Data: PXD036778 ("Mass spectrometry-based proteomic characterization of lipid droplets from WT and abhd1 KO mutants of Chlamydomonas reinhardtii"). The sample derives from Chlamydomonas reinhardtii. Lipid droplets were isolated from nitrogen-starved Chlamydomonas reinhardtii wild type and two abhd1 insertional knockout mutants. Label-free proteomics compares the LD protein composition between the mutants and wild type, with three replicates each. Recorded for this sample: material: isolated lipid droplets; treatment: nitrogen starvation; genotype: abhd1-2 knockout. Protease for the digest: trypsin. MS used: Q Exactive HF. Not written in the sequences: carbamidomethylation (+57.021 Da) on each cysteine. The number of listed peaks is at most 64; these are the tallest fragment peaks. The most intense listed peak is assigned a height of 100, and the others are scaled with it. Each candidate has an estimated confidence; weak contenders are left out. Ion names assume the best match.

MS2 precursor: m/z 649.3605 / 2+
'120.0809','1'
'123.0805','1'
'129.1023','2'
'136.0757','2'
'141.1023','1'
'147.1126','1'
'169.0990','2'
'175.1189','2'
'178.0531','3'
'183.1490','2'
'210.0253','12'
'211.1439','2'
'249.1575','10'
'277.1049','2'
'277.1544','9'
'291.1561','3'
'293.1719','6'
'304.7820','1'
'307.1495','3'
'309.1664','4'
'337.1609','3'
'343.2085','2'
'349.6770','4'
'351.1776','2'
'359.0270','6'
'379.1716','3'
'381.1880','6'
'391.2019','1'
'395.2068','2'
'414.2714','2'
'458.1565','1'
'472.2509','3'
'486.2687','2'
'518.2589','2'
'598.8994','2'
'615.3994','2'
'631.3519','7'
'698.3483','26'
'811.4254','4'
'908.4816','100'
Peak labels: {"y1": 175.1189, "y3": 343.2085, "y4": 472.2509, "y6": 698.3483, "y6 2+": 349.6770, "y7": 811.4254, "y8": 908.4816, "b2": 277.1544, "a2": 249.1575, "int. PA-CO": 141.1023, "int. PA": 169.0990, "int. IP-CO": 183.1490, "int. IP": 211.1439, "Imm-Y": 136.0757}
Best candidate: IYIPLPEEPAR
Probability: 0.99
Elemental formula: C61H96N14O17
Monoisotopic mass: 1296.7078 Da
Share of listed intensity explained: 68%
Bonds covered: 7 of 10
Protein match: Uncharacterized protein (CHLRE_02g079300v5, A8IAJ1)
Protein positions: 290-300
Species: Chlamydomonas reinhardtii
Precursor neutral mass: 1296.706 Da
Order not fixed by the main ion series: I1-Y2, P6-E7, P9-A10